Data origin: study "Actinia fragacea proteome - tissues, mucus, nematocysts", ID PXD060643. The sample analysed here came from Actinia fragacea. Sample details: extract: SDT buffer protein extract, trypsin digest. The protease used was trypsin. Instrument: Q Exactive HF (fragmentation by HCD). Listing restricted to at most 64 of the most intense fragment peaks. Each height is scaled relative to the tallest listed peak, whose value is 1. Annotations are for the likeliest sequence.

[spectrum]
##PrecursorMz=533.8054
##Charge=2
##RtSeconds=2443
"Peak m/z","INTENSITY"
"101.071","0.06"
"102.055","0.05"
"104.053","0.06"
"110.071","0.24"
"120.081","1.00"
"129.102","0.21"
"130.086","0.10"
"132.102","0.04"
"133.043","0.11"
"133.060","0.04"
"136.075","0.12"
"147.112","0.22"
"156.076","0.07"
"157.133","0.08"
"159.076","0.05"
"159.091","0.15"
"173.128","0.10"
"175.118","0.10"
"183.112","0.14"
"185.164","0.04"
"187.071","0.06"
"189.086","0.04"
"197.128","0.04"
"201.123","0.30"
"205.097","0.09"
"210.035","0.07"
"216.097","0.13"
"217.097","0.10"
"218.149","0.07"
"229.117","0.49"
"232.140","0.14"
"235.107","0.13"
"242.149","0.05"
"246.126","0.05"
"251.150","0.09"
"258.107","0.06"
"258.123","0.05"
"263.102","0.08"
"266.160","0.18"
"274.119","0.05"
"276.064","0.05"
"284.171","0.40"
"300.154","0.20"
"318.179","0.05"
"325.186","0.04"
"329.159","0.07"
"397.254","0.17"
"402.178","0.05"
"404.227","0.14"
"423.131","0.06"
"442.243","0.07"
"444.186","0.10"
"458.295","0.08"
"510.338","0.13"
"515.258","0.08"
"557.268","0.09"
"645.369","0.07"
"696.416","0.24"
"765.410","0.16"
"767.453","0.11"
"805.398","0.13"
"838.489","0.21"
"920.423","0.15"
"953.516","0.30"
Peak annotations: 147.11 is y(1) | 284.17 is y(2) | 397.25 is y(3) | 510.34 is y(4) | 696.42 is y(5) | 767.45 is y(6) | 838.49 is y(7) | 953.52 is y(8) | 229.12 is b(2) | 300.15 is b(3) | 557.27 is b(5) | 129.10 is y(1)-H2O | 130.09 is y(1)-NH3 | 266.16 is y(2)-H2O | 201.12 is a(2) | 258.11 is int(DAA) | 329.16 is int(AAW) | 442.24 is int(AAWI) | 444.19 is int(DAAW) | 110.07 is imm(H) | 159.09 is imm(W)
Best hit: IDAAWIIHK
Confidence in the match: 99%
Error: -0.8 ppm; Matched intensity: 48%; Precursor neutral mass: 1065.596 Da; Peptide ends: one end was not made by the enzyme